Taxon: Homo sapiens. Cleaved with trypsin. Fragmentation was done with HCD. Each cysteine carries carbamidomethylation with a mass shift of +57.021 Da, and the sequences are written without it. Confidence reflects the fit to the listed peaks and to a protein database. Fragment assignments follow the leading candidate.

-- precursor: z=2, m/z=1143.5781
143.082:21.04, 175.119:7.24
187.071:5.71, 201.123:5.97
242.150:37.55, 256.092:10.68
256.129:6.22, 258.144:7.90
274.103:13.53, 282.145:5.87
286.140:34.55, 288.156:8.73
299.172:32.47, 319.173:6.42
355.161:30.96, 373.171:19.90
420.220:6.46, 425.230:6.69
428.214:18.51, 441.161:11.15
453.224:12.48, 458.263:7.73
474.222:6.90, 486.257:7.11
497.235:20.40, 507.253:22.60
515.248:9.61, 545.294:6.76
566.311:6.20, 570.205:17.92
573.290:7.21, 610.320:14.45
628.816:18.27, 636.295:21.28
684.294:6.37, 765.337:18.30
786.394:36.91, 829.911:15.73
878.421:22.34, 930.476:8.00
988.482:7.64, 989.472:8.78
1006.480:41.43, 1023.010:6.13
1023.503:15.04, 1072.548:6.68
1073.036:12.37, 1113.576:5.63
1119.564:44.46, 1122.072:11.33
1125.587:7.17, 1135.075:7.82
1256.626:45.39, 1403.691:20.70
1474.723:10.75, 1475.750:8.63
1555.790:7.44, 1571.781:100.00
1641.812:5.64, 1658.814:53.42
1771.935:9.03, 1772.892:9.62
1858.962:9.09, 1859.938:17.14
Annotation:
143.082	b1
175.119	y1
187.071	int(GE)
201.123	int(SL)
242.150	b2
256.092	int(GES-H2O)
256.129	int(SPA)
274.103	int(GES)
286.140	int(VGE)
288.156	int(SLS)
299.172	b3
319.173	y3
373.171	int(VGES)
420.220	y4
428.214	b4
453.224	int(PAFH)
497.235	b5-H2O
507.253	y5
515.248	b5
566.311	int(PAFHL)
610.320	b6-H2O
628.816	y11(2+)
636.295	y6
765.337	y7
786.394	y14(2+)
829.911	y15(2+)
878.421	y8
1006.480	y9
1023.010	y19(2+)
1119.564	y10
1256.626	y11
1403.691	y12
1474.723	y13
1571.781	y14
1658.814	y15
Assignment: (carb)-VVGESLSPAFHLQLEESTGSR 90%
PTMs: carbamylation on the N-terminus | Elemental formula: C98H156N28O35 | Monoisotopic mass: 2285.1288 Da | Precursor error: +5.6 ppm | Intensity explained: 74% | Bond coverage: 19 of 20 | Measured neutral mass: 2285.142 Da | Order not shown by the fragments: G19-S20